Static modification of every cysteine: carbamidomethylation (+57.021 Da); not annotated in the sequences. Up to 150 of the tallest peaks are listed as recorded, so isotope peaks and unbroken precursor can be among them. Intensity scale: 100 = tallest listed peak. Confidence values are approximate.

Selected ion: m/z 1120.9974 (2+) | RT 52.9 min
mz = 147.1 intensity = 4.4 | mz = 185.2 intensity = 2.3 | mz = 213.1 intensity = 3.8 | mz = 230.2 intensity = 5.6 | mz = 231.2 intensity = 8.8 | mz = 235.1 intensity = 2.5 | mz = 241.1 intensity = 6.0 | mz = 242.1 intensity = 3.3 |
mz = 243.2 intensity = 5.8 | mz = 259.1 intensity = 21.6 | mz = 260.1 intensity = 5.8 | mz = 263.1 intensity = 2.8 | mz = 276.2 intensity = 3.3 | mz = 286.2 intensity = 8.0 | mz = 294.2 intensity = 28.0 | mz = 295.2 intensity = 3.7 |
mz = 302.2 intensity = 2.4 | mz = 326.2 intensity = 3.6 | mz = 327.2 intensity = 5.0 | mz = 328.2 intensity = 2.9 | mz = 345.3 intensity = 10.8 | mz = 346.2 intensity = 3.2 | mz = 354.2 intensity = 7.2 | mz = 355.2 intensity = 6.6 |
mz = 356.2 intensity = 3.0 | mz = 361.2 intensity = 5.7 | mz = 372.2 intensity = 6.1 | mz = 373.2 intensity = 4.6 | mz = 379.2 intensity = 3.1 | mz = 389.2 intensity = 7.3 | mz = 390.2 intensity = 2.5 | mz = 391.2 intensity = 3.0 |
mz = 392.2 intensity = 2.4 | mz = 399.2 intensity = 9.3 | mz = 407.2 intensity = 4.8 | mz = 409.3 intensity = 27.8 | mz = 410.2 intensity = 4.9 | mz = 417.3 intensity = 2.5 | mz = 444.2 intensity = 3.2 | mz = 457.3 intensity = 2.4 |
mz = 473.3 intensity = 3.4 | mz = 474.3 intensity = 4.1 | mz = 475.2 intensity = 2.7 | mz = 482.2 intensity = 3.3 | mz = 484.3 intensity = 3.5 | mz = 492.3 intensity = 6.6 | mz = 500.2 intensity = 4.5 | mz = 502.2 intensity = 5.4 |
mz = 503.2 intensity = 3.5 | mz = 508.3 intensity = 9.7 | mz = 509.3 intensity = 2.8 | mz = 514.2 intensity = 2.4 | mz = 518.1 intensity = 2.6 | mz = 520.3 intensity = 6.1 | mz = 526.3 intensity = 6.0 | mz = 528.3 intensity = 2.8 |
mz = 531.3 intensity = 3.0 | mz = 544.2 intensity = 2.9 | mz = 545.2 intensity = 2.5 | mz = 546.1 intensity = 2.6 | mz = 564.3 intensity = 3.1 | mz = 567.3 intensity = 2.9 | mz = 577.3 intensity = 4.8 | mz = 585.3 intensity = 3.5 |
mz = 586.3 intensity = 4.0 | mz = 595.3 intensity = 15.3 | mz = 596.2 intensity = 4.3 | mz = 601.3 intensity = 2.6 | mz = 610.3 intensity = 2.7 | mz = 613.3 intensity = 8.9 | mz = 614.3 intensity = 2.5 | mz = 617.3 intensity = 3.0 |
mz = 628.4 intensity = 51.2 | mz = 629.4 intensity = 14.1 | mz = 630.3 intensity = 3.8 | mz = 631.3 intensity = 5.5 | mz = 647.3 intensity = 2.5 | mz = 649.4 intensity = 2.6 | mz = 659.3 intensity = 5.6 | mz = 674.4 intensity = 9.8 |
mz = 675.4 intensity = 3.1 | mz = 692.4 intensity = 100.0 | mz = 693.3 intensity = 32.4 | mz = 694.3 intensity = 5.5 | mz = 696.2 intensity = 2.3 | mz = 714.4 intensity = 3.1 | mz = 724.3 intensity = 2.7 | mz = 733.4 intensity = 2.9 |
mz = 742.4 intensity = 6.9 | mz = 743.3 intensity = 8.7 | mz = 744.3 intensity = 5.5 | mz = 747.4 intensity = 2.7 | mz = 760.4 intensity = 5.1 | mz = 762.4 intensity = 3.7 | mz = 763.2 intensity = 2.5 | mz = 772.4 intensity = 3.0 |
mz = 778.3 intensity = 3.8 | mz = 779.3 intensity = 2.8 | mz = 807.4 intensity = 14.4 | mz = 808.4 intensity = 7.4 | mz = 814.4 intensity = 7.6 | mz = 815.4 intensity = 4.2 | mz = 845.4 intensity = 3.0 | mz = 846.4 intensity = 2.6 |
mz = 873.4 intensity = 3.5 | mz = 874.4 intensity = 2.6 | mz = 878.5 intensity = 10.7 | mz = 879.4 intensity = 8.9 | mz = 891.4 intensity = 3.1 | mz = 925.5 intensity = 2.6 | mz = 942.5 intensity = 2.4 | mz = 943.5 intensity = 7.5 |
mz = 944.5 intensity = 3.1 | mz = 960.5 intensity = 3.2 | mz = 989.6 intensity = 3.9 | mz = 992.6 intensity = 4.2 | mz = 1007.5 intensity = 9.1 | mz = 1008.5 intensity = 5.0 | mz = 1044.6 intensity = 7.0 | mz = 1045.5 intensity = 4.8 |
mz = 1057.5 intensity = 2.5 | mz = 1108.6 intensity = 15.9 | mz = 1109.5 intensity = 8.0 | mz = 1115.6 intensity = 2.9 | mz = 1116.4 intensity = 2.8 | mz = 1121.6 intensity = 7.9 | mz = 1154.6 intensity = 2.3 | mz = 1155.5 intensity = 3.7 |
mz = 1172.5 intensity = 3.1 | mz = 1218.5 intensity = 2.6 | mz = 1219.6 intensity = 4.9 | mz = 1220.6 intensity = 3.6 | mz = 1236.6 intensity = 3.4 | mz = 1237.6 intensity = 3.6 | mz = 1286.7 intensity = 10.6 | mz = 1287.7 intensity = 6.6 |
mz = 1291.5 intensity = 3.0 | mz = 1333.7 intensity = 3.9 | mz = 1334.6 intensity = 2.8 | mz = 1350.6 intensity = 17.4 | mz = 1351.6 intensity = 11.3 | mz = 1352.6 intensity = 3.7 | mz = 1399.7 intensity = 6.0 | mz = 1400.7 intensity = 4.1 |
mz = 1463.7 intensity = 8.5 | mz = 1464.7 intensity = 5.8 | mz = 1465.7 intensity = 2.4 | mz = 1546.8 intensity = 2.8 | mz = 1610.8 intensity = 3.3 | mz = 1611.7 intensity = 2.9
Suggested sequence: EELN[+0.9840]GSFLNQTEADPSVDM[+15.9949]K
How sure: 95%
Alternative assignments: none
Mods: deamidation on N4 and oxidation on M19; Elemental formula: C93H145N23O39S; Matched intensity: 49%; Cleavages seen: 17 of 19; Taxon: Mus musculus; Measured neutral mass: 2239.980 Da
Assignments: 147.1 = y1, 231.2 = a2, 241.1 = b2-H2O, 259.1 = b2, 294.2 = y2, 354.2 = b3-H2O, 372.2 = b3, 391.2 = y3-H2O, 409.3 = y3, 410.2 = y3 isotope, 508.3 = y4, 509.3 = y4 isotope, 526.3 = b5-H2O, 544.2 = b5, 577.3 = y5-H2O, 595.3 = y5, 596.2 = y5 isotope, 613.3 = b6-H2O, 631.3 = b6, 674.4 = y6-H2O, 692.4 = y6, 693.3 = y6 isotope, 760.4 = b7-H2O, 778.3 = b7, 807.4 = y7, 808.4 = y7 isotope, 873.4 = b8-H2O, 878.5 = y8, 891.4 = b8, 1007.5 = y9, 1008.5 = y9 isotope, 1108.6 = y10, 1109.5 = y10 isotope, 1115.6 = b10-H2O, 1218.5 = y11-H2O, 1219.6 = y11-NH3, 1220.6 = y11-NH3 isotope, 1236.6 = y11, 1350.6 = y12, 1351.6 = y12 isotope, 1463.7 = y13, 1464.7 = y13 isotope, 1610.8 = y14, 1611.7 = y14 isotope

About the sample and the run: This sample is of Mus musculus origin. Cleaved with trypsin. Acquired on LTQ Orbitrap with HCD. The fragment scans are low resolution (about ±0.5 m/z).